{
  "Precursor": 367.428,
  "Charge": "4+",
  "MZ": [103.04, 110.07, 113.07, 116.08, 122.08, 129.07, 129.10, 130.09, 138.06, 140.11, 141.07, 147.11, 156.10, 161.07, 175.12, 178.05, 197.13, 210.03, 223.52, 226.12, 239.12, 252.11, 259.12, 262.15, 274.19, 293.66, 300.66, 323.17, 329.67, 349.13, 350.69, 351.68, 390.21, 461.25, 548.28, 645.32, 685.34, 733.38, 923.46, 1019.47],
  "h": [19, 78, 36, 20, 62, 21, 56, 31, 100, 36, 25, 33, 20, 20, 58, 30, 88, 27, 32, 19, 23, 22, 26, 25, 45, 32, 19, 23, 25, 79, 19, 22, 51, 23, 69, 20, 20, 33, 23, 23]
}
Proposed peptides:
- QLGMNHTHSAQSR (prob. 99%)
Calculated mass: 1465.6844 Da | Intensity explained: 24% | Bond coverage: 6 of 12 | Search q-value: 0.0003 | Organism: Saccharomyces cerevisiae
Fragment ions: immonium H = 110.07; y5 = 548.28; y1 = 175.12; y3 = 390.21; y2 = 262.15; y4 = 461.25; y9-H2O = 1019.47; y6 = 685.34

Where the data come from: Species in the dataset: Chlamydomonas reinhardtii and Saccharomyces cerevisiae. The enzyme used for digestion was trypsin. Spectra from Q Exactive HF. Fragment m/z values are singly charged equivalents where a charge could be assigned, and as recorded otherwise.